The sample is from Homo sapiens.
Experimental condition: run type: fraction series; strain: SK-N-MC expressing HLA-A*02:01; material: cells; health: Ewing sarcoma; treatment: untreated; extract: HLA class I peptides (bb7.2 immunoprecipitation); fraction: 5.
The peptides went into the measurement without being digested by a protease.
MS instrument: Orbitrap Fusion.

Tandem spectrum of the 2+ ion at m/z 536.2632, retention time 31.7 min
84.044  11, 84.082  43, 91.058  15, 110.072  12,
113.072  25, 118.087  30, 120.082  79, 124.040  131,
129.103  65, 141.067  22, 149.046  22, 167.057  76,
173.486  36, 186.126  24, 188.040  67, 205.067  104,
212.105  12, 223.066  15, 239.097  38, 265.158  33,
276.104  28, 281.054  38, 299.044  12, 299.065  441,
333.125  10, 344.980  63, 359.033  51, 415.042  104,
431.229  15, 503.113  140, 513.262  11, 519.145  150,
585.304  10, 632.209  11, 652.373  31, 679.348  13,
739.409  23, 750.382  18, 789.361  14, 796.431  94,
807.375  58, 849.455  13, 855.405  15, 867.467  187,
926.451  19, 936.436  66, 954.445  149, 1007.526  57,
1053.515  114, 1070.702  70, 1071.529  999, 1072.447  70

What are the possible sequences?
GM[Oxidation]AGSGKTTFV
Probability correct: 0.99

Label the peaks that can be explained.
ion	m/z
immonium K-NH3	84.082
y1	118.087
immonium F	120.082
b2-CH4SO	141.067
b2	205.067
b3-CH4SO	212.105
y2	265.158
b3	276.104
b4	333.125
y6	652.373
y7	739.409
b9-H2O	789.361
y8	796.431
b9	807.375
y9-H2O	849.455
y9	867.467
a10	926.451
b10-H2O	936.436
b10	954.445
parent	1071.529